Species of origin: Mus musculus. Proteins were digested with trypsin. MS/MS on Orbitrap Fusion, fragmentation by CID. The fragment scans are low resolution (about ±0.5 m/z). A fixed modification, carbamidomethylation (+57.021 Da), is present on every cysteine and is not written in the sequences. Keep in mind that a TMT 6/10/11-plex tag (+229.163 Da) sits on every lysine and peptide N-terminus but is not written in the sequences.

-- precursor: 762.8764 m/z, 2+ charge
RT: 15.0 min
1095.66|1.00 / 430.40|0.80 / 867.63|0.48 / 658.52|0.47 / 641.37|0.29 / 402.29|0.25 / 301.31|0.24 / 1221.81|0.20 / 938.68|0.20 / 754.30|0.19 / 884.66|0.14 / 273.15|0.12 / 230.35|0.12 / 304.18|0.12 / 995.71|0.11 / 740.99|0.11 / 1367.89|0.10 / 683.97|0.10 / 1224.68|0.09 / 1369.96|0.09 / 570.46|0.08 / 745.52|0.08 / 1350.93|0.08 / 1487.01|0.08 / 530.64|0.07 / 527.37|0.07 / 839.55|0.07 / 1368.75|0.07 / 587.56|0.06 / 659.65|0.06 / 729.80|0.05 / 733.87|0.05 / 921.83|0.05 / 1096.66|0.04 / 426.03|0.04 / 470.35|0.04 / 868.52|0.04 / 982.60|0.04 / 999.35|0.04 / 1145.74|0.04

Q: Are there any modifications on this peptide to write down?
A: No modification to report.

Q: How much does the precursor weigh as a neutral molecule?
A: That works out to 1523.738 Da: (m/z − 1.00728) × 2.

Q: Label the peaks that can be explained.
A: 304.18 = y2+ +ER, 530.64 = y4+ +PE, 587.56 = y5+ +G, 658.52 = y6+ +A, 884.66 = y8+ +PE, 1095.66 = y10+ +PN, 1224.68 = y11+ +E, 301.31 = b1+ +A, 430.40 = b2+ +E, 527.37 = b3+ +P, 867.63 = b6+ +NPE, 938.68 = b7+ +A, 995.71 = b8+ +G, 1221.81 = b10+ +PE, 1350.93 = b11+ +E, 570.46 = y5-NH3+, 402.29 = a2+, 839.55 = a6+, 641.37 = y6-NH3+ or b4+, 754.30 = precursor-H2O++, 659.65 = y6+ iso1, 868.52 = b6+ iso1, 1096.66 = y10+ iso1

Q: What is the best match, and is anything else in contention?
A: AEPNPEAGPEER
Confidence: almost certain, 99%

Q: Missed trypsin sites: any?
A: The peptide contains none.

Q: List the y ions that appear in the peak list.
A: y2, y4, y5, y6, y8, y10 and y11.